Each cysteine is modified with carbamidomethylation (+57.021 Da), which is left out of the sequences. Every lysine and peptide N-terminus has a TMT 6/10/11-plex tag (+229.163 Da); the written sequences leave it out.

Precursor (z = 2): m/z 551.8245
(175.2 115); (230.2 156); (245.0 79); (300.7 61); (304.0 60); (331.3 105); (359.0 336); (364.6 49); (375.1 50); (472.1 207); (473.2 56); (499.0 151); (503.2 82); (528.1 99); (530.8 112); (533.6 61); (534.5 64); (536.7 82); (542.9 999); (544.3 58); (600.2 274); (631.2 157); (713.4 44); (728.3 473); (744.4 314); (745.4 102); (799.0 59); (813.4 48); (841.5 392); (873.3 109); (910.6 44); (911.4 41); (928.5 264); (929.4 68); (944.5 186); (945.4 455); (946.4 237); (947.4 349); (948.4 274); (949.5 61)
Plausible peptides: {"ELQQLSR": "confident, 98%"}
Modified residues: only the fixed ones
Elemental formula: C44[13C]4H84N13[15N]O15
Precursor error: -0.1 ppm
Matched intensity: 60%
Bond coverage: 6 of 6
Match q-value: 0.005
Protein's organism: Mus musculus
Measured neutral mass: 1101.634 Da
Residues the ladder does not order: none
Peak labels: 542.9: precursor-H2O^2, 728.3: b4, 841.5: b5, 359.0: b1, 744.4: y6, 600.2: b3, 928.5: b6, 472.1: b2, 631.2: y5, 175.2: y1, 331.3: a1, 745.4: y6 M+1, 503.2: y4, 245.0: y2-NH3, 929.4: b6 M+1, 473.2: b2 M+1, 375.1: y3, 813.4: a5, 910.6: b6-H2O

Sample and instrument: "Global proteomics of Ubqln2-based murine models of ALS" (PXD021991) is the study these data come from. Species in the dataset: Homo sapiens and Mus musculus. The sample: material: hippocampus; tmt channels: Ubqln2 knockout and wild type littermates mixed; method: TMT10-plex SPS-MS3, Orbitrap Fusion; fraction: 1. Protein cleavage by trypsin. Fragmentation type: CID. The fragment scans are low resolution (about ±0.5 m/z).